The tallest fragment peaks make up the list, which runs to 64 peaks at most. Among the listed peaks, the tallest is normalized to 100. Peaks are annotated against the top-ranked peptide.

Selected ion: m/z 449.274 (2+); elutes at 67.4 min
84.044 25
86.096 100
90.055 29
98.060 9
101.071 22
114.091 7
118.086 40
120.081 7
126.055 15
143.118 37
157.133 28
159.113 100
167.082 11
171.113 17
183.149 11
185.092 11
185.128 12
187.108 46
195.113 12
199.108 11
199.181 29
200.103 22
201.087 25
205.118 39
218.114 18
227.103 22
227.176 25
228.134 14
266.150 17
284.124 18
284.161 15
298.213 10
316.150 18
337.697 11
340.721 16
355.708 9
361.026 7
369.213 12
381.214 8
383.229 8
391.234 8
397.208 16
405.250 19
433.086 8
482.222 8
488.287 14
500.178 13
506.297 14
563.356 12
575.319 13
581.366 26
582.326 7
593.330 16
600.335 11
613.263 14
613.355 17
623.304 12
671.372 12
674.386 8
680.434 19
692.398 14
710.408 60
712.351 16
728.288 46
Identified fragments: 84.044 imm Q-NH3, 86.096 imm L/I, 90.055 y(1), 101.071 imm Q, 199.181 a(2), 200.103 y(2)-H2O, 201.087 y(2)-NH3, 218.114 y(2), 227.176 b(2), 298.213 b(3), 369.213 internal-LAPS, 383.229 internal-PSVV, 563.356 b(6)-H2O, 581.366 b(6), 582.326 y(6)-H2O, 600.335 y(6), 671.372 y(7), 680.434 b(7)
Proposed peptide: LLAPSVVQA
Certainty: 98%
Calculated monoisotopic mass: 896.5331 Da; Matched intensity: 32%; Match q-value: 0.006; Neutral mass: 896.533 Da
Likely interfering peptide: SVPPPLTSV (2+), giving 118.086 y(1), 187.108 b(2), 205.118 y(2), 284.161 b(3), 381.214 b(4), 613.355 y(6), 692.398 b(7), 710.408 y(7)

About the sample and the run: Sample: Homo sapiens. Conditions of this sample: run type: fraction series; strain: SK-N-MC expressing HLA-A*02:01; material: cells; health: Ewing sarcoma; treatment: interferon gamma; dose: 100 IU/mL; time: 24 h; extract: HLA class I peptides (bb7.2 immunoprecipitation); fraction: 7. The peptides under study were measured in the absence of a protease digestion step. Spectra were acquired by HCD fragmentation; the instrument was Orbitrap Fusion.